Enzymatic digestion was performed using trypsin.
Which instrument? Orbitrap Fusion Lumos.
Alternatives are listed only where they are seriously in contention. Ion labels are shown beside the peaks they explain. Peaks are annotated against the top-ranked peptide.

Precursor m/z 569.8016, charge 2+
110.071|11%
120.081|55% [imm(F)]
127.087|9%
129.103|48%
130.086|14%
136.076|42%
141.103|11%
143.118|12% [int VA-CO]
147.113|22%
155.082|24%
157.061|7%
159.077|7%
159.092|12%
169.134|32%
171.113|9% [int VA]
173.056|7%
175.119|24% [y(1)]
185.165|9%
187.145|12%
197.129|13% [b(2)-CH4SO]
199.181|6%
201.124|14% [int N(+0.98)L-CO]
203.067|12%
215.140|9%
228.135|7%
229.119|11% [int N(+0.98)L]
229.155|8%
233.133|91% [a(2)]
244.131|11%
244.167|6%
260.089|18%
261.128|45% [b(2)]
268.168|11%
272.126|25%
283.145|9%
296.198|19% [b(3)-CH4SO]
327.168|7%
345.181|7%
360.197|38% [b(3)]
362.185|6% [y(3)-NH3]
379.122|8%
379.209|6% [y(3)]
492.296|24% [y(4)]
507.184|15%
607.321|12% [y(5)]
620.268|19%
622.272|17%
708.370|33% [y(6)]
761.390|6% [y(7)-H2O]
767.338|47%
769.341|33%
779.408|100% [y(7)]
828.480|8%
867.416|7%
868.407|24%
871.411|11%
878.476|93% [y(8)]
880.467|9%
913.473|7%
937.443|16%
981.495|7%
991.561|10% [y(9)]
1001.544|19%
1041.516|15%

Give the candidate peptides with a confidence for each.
{"M(+15.99)LVATN(+0.98)LFGR": "99%"}

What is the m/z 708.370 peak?
At m/z 708.370 the ion is y(6), which denotes the last 6 residues (TNLFGR), charge 1+.

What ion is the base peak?
That's y(7) at m/z 779.408, in other words the last 7 residues (ATNLFGR), charge 1+.